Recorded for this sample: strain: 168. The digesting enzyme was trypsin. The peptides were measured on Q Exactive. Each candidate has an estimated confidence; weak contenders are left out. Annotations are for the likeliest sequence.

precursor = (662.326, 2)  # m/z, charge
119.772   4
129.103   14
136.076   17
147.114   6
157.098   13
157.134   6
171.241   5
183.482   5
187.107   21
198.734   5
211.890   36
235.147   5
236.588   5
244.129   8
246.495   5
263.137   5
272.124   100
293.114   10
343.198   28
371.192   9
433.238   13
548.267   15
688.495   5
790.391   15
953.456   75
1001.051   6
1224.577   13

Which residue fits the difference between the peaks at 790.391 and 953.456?
Observed 163.065, residue mass 163.063, matched to tyrosine (Y).

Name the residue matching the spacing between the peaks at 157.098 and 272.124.
The gap equals 115.026 and corresponds to aspartate (D), which has a residue mass of 115.027.

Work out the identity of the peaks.
147.114 = y1 +K | 433.238 = y5 | 548.267 = y6 +D | 790.391 = y8 +EI | 953.456 = y9 +Y | 1224.577 = y12 +GDV | 157.098 = b2 +VG | 272.124 = b3 +D | 371.192 = b4 +V | 129.103 = a2 | 244.129 = a3 | 343.198 = a4 | 263.137 = internal-VY | 293.114 = internal-YE | 136.076 = imm(Y)

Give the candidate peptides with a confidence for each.
1) VGDVYEIDGGTAK	99%